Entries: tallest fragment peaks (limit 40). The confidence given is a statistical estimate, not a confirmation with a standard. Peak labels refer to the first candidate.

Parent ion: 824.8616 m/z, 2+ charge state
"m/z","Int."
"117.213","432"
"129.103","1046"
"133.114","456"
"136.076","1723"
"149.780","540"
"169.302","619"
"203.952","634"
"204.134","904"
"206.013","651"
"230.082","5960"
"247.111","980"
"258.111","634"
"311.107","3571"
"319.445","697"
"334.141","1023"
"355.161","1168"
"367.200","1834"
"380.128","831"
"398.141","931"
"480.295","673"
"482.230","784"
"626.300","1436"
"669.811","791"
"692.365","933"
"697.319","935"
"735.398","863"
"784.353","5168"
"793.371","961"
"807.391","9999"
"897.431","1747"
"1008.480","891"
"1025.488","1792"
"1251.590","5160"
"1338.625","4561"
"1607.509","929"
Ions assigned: {"129.10": "y1-H2O+", "136.08": "Imm-Y", "204.13": "y2+", "247.11": "b2-CH4SO+", "258.11": "EQ internal", "311.11": "b2+", "334.14": "b3-CH4SO+", "355.16": "PEQ internal", "367.20": "y3+", "380.13": "b3-H2O+", "398.14": "b3+", "482.23": "y4+", "626.30": "y11++", "669.81": "y12++", "697.32": "y6+", "784.35": "y7+", "897.43": "y8+", "1008.48": "y9-NH3+", "1025.49": "y9+", "1251.59": "y11+", "1338.63": "y12+"}
Suggested sequence: YM[Oxidation]SPEQISSQDYGK
Match confidence: confident
PTMs: oxidation on M2 | Molecular formula: C70H105N17O27S | Calculated monoisotopic mass: 1647.7087 Da | Precursor error: -0.0 ppm | Backbone bonds with an ion: 9 of 13 | Taxon: Homo sapiens | Observed mass: 1647.709 Da

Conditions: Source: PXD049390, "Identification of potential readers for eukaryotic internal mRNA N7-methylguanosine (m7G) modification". The sample was obtained from Homo sapiens. The sample: strain: HepG2; material: cell lysate; extract: biotinylated RNA probe streptavidin pull-down; fraction: gel band 05. Proteins were proteolysed with trypsin. Instrument: Orbitrap Fusion Lumos.